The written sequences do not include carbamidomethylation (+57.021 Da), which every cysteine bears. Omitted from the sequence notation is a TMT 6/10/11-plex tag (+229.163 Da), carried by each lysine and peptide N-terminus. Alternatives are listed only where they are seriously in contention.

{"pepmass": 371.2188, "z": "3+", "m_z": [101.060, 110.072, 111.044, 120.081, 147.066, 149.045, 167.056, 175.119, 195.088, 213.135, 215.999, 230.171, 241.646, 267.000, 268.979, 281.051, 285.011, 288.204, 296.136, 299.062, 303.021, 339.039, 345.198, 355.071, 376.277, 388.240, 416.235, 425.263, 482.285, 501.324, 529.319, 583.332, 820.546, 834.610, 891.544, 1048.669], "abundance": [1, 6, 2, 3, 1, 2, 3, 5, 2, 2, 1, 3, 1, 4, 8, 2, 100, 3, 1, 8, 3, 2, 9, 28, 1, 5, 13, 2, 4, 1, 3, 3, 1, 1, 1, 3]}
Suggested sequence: DALTGHLR, probability 99%
Formula: C45[13C]4H83N14[15N]O14
Monoisotopic mass: 1110.6348 Da
Intensity explained: 26%
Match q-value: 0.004
Observed mass: 1110.635 Da
Peak labels: 416.235 -> b2 | 345.198 -> b1 | 110.072 -> H immonium | 388.240 -> a2 | 175.119 -> y1 | 482.285 -> y4 | 230.171 -> tag ion | 288.204 -> y2 | 529.319 -> b3 | 583.332 -> y5 | 213.135 -> y3++ | 425.263 -> y3 | 296.136 -> int(TGH) | 501.324 -> a3 | 241.646 -> y4++

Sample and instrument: The biological source of the sample is Homo sapiens. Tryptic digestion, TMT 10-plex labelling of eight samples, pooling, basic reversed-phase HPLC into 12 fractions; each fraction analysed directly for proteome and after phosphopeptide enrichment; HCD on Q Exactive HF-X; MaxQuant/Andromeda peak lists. Sample details: strain: iPSC line with NKX2-1 GFP and SFTPC tdTomato reporters; material: iPSC-derived alveolar epithelial type 2 cells; genotype: doxycycline-inducible KRAS G12D in AAVS1; extract: whole proteome; tmt mix: doxycycline vs vehicle. Enzyme used for proteolysis: trypsin. MS instrument: Q Exactive HF-X. Peaks come from MaxQuant's processed lists, in which most multiply charged fragments are given as 1+.